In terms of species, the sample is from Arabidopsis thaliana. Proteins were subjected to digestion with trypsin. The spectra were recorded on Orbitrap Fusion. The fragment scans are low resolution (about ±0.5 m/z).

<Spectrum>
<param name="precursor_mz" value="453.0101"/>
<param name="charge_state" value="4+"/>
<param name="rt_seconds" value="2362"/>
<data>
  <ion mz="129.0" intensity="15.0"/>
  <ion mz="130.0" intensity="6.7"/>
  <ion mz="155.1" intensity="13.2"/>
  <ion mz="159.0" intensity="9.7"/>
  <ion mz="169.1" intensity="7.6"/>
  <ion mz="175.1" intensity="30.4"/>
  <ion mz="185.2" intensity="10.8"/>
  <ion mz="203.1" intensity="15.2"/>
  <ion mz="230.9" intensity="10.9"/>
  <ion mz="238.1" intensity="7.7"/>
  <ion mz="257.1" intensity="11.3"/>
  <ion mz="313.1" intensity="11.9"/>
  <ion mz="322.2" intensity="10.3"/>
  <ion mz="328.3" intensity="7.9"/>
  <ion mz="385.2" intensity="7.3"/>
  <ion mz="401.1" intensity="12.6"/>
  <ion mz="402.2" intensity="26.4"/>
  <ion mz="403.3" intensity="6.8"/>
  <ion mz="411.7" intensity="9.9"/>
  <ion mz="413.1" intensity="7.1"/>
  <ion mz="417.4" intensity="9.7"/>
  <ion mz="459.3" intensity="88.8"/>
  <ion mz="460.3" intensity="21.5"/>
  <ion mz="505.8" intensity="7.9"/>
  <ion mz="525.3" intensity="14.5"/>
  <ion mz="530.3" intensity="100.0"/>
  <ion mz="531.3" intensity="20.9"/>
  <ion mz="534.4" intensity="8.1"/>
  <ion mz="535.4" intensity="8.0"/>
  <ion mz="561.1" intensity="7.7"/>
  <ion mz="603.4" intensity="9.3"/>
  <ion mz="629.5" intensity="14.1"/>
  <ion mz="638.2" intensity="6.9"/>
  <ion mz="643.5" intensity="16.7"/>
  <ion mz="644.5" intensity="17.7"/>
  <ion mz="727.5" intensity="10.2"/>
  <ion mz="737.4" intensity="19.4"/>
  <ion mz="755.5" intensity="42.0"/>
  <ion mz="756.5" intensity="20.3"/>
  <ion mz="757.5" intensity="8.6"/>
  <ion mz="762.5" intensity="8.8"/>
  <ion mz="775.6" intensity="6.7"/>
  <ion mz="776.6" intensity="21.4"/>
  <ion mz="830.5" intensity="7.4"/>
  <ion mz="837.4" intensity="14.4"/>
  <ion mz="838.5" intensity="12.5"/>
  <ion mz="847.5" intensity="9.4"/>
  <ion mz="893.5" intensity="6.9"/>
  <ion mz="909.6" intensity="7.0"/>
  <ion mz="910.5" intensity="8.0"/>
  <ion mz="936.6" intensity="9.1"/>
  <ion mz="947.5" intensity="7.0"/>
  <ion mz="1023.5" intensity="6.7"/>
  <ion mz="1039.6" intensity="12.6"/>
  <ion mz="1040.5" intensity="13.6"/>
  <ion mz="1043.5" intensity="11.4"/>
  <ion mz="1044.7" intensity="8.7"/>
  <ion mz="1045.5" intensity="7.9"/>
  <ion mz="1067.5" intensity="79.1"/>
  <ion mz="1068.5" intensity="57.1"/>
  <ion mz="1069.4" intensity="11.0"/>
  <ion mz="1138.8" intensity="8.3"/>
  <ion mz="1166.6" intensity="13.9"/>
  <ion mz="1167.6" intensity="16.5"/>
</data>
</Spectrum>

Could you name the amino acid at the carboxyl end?
Arginine, symbol R.

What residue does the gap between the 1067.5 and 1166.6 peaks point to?
Subtraction gives 99.1, which matches the residue mass of valine (V) (99.1).

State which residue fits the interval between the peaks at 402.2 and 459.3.
The gap equals 57.1 and corresponds to glycine (G), which has a residue mass of 57.0.

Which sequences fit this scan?
VMLRPASPGTGVIAGGAVR
Conf.: very high
Also possible: none close

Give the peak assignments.
- 175.1: y1
- 203.1: a2
- 257.1: y2-NH3
- 322.2: y7²⁺
- 328.3: y3-NH3
- 385.2: y4-NH3
- 402.2: y4
- 403.3: y4 isotope
- 459.3: y5
- 460.3: y5 isotope
- 505.8: b10²⁺
- 525.3: b11-H2O²⁺
- 530.3: y6
- 531.3: y6 isotope
- 534.4: b11²⁺
- 643.5: y7
- 737.4: b7-H2O
- 755.5: b7
- 756.5: b7 isotope
- 909.6: b9
- 1067.5: b11
- 1068.5: b11 isotope
- 1166.6: b12